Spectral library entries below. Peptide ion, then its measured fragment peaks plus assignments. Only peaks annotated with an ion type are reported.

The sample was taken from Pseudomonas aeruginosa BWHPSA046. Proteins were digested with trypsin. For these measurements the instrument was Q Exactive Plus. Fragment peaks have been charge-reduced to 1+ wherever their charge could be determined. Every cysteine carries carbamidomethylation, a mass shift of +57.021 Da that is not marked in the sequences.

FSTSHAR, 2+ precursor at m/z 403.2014
• 60.045/1 (S immonium)
• 74.061/7 (T immonium)
• 110.072/4 (H immonium)
• 112.087/2 (R-NH3 immonium)
• 120.081/100 (F immonium)
• 158.092/2 (y1-NH3)
• 161.093/3 (ST-CO internal)
• 171.076/2 (ST-H2O internal)
• 175.119/21 (y1)
• 189.087/1 (ST internal)
• 207.113/27 (a2)
• 217.097/5 (b2-H2O)
• 225.098/2 (SH internal)
• 235.107/10 (b2)
• 235.627/5 (y4²⁺)
• 246.156/6 (y2)
• 318.146/2 (b3-H2O)
• 320.663/2 (y6-H2O²⁺)
• 326.145/1 (TSH internal)
• 366.188/2 (y3-NH3)
• 383.215/10 (y3)
• 470.247/24 (y4)
• 553.285/11 (y5-H2O)
• 571.294/54 (y5)
• 640.318/3 (y6-H2O)
• 641.303/2 (y6-NH3)
• 658.326/66 (y6)
Confidence: confident

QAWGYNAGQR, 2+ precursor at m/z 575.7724
• 84.045/16 (Q-NH3 immonium)
• 101.071/19 (a1)
• 112.087/5 (R-NH3 immonium)
• 136.075/31 (Y immonium)
• 158.093/6 (y1-NH3)
• 159.091/61 (W immonium)
• 172.107/27 (a2)
• 175.119/26 (y1)
• 182.093/43 (b2-H2O)
• 183.077/4 (b2-NH3)
• 186.087/5 (NA internal)
• 200.102/23 (b2)
• 360.197/16 (y3)
• 369.156/12 (b3-NH3)
• 386.181/4 (b3)
• 426.177/20 (b4-NH3)
• 431.235/18 (y4)
• 467.712/10 (y8-NH3²⁺)
• 545.278/47 (y5)
• 708.342/27 (y6)
• 765.361/100 (y7)
• 951.441/100 (y8)
• 1022.476/15 (y9)
Confidence: confident

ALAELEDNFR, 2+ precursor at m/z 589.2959
• 84.045/11 (E-H2O immonium)
• 86.097/76 (L/I immonium)
• 87.056/5 (N immonium)
• 88.040/4 (D immonium)
• 102.055/8 (E immonium)
• 120.081/10 (F immonium)
• 157.133/75 (a2)
• 173.093/9 (AE-CO internal)
• 175.119/15 (y1)
• 185.128/72 (b2)
• 201.087/22 (AE internal)
• 215.139/6 (EL-CO internal)
• 225.125/2 (EL-H2O internal)
• 243.134/3 (EL internal)
• 256.166/18 (b3)
• 314.170/8 (LAE internal)
• 322.187/3 (y2)
• 357.213/2 (a4)
• 385.209/6 (b4)
• 397.197/4 (y6²⁺)
• 436.231/15 (y3)
• 551.256/24 (y4)
• 680.299/54 (y5)
• 776.365/2 (y6-NH3)
• 793.381/67 (y6)
• 904.414/8 (y7-H2O)
• 922.424/46 (y7)
• 993.462/100 (y8)
Confidence: confident

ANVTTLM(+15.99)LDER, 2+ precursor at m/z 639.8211
• 158.092/3 (a2)
• 169.061/12 (b2-NH3)
• 173.129/3 (VT-CO internal)
• 175.119/9 (y1)
• 186.087/100 (b2)
• 201.124/7 (VT internal)
• 257.160/5 (a3)
• 268.129/3 (b3-NH3)
• 284.161/7 (VTT-H2O internal)
• 285.156/14 (b3)
• 302.170/3 (VTT internal)
• 304.161/26 (y2)
• 369.176/3 (b4-NH3)
• 386.205/4 (b4)
• 419.188/3 (y3)
• 532.270/6 (y4)
• 615.308/7 (y5-CH4SO)
• 679.308/19 (y5)
• 728.388/11 (y6-CH4SO)
• 792.392/21 (y6)
• 829.439/23 (y7-CH4SO)
• 893.439/39 (y7)
• 930.485/45 (y8-CH4SO)
• 958.462/5 (b9-NH3)
• 994.484/49 (y8)
• 1029.561/8 (y9-CH4SO)
• 1093.557/8 (y9)
Confidence: confident

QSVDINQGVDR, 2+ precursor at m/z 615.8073
• 86.097/12 (L/I immonium)
• 101.072/13 (a1)
• 175.119/28 (y1)
• 188.103/10 (a2)
• 198.087/20 (b2-H2O)
• 199.071/5 (b2-NH3)
• 201.124/8 (DI-CO internal)
• 215.103/6 (VD internal)
• 216.098/14 (b2)
• 229.118/4 (DI internal)
• 273.121/2 (y2-NH3)
• 290.147/11 (y2)
• 297.155/12 (b3-H2O)
• 298.140/10 (b3-NH3)
• 315.167/5 (b3)
• 412.181/19 (b4-H2O)
• 413.166/39 (b4-NH3)
• 430.191/4 (b4)
• 446.236/26 (y4)
• 525.270/5 (b5-H2O)
• 557.270/5 (y5-NH3)
• 574.295/20 (y5)
• 671.311/11 (y6-NH3)
• 688.336/100 (y6)
• 768.351/2 (b7-NH3)
• 801.421/36 (y7)
• 899.414/5 (y8-NH3)
• 916.446/73 (y8)
• 1015.514/50 (y9)
• 1102.542/21 (y10)
Confidence: confident